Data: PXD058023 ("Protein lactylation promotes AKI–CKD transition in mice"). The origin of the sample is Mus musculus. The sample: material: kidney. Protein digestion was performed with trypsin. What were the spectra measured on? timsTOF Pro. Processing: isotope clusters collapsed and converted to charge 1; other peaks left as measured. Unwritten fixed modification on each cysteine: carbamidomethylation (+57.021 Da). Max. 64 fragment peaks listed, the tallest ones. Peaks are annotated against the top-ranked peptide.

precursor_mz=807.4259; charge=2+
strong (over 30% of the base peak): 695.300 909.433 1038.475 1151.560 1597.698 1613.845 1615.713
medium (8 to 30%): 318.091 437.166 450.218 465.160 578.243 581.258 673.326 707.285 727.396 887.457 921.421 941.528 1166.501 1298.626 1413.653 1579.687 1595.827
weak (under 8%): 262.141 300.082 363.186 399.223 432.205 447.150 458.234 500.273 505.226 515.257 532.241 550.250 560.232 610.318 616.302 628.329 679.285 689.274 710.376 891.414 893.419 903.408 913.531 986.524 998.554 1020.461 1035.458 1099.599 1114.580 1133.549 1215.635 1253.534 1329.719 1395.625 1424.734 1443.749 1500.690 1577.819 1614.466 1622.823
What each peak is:
399.223 → b4
458.234 → y4
500.273 → b5
515.257 → y5
610.318 → b6-H2O
616.302 → y6
628.329 → b6
673.326 → y7
710.376 → b7-NH3
727.396 → b7
887.457 → y8
913.531 → a8
941.528 → b8
986.524 → y9
998.554 → b9
1099.599 → b10
1114.580 → y10
1215.635 → y11
1443.749 → y13
1613.845 → precursor
First choice: GIDLTQVK[hydroxyisobutyryl]GTGPEGR
Match confidence: 90%
Also possible: -
Mods: hydroxyisobutyrylation on K8
Calculated monoisotopic mass: 1612.8420 Da
Mass error: -3.0 ppm
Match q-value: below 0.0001
Protein match: Dihydrolipoyllysine-residue acetyltransferase component of pyruvate dehydrogenase complex, mitochondrial (Dlat, Q8BMF4)
Protein's organism: Mus musculus